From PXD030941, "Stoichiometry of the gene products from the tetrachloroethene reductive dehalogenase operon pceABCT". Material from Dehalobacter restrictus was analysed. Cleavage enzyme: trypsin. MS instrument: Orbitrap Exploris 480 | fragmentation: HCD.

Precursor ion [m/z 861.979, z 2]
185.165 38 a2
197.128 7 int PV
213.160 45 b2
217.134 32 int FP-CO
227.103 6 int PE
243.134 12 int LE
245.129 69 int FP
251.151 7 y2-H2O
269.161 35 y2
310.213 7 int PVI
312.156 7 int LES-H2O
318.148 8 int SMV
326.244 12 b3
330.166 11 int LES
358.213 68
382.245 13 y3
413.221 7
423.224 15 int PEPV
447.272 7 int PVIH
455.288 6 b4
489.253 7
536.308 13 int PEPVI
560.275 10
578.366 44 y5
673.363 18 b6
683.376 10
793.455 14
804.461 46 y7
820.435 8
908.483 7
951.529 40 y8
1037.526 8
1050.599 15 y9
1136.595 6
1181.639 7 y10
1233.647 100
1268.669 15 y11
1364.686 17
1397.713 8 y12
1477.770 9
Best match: VILESMVFPEPVIHI
Assignment confidence: confident
Modified residues: none
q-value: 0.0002
Source protein: Elongation factor G (fusA, A0A857DG05)
Organism: Dehalobacter restrictus
Cleavage: one end was not made by the enzyme
Residues whose order the peaks leave open: V1-I2, P9-E10, P11-V12, H14-I15